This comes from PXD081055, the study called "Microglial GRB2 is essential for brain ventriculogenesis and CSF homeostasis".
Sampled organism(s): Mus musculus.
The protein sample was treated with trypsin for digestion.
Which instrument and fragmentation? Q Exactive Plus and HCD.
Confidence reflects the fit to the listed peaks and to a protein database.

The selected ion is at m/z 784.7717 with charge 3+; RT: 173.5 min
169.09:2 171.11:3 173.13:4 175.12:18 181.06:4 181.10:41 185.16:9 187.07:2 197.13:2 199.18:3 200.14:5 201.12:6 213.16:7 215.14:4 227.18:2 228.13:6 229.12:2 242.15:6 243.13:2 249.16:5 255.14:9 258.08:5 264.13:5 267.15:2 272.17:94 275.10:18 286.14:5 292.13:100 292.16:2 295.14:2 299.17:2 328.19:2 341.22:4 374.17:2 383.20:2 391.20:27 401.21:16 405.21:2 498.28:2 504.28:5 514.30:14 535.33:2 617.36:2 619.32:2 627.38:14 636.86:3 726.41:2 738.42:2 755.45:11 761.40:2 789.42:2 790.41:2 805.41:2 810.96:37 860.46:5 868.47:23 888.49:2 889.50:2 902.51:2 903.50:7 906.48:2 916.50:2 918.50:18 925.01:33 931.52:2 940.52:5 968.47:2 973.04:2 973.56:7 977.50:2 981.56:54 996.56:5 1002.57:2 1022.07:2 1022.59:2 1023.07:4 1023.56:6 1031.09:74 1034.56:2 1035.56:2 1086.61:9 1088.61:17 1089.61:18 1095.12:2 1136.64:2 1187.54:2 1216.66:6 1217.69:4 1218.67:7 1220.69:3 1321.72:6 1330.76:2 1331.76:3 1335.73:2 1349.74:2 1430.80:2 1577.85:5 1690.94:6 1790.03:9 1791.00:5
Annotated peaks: none
Best candidate: unassigned
Neutral mass: 2351.293 Da